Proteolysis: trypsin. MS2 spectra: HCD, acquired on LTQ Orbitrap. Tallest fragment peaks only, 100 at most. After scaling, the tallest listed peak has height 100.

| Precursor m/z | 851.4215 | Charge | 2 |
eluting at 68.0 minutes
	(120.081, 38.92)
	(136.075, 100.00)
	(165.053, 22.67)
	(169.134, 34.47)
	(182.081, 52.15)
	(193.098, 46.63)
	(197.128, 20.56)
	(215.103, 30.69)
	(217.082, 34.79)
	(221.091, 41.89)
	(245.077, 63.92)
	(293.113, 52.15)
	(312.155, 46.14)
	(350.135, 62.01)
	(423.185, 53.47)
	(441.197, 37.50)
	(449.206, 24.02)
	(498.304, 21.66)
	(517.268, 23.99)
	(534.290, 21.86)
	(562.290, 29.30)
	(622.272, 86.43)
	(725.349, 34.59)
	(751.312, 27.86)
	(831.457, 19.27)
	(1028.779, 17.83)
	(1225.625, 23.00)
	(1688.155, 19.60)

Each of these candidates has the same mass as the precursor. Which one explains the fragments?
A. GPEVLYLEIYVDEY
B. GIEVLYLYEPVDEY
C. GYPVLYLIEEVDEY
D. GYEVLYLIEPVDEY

D fits best.

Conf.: very strong, 99%
Annotated peaks: 136.08 = Y immonium, 169.13 = internal PV-28, 182.08 = y(1), 193.10 = a(2), 197.13 = internal PV, 215.10 = internal VD, 217.08 = internal DE-28, 221.09 = b(2), 245.08 = internal DE, 293.11 = y(2)-18, 312.16 = internal PVD, 350.14 = b(3), 441.20 = internal EPVD, 449.21 = b(4), 534.29 = a(5), 562.29 = b(5), 622.27 = y(5), 725.35 = b(6), 751.31 = y(6)